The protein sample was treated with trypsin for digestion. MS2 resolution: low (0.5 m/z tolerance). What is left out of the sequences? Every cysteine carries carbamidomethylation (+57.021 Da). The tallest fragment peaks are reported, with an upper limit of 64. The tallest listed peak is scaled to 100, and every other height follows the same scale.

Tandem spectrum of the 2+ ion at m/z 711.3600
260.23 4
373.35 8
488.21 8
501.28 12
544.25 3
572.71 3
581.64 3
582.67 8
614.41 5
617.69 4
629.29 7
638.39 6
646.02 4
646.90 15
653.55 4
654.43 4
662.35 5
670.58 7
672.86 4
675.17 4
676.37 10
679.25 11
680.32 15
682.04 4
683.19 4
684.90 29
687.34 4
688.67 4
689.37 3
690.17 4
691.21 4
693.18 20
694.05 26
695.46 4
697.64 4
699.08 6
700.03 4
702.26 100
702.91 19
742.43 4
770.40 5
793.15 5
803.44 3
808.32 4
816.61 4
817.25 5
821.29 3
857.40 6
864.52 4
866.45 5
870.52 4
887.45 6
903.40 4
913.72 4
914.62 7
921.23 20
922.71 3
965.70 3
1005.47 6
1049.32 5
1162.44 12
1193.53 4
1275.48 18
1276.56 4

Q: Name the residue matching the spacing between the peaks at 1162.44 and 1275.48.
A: gap=113.04; residue=leucine or isoleucine (L/I); residue mass=113.08

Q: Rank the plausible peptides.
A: (+42.01)-SQM(+15.99)M(+15.99)QQLQLLK - very strong

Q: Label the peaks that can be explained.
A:
260.23: y2
373.35: y3
501.28: y4
582.67: y9^2
614.41: y5
646.90: y10^2
680.32: b5
702.26: p-18^2
742.43: y6
808.32: b6
870.52: y7
903.40: b7-18
921.23: b7
1049.32: b8
1162.44: b9
1275.48: b10
1276.56: b10 M+1

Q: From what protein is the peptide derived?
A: STI1 domain-containing protein (A0A8W8L8F8), residues 2 to 12 (shared; other genes: 1).

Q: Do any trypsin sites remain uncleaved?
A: No.

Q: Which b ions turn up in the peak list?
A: b5, b6, b7, b8, b9 and b10.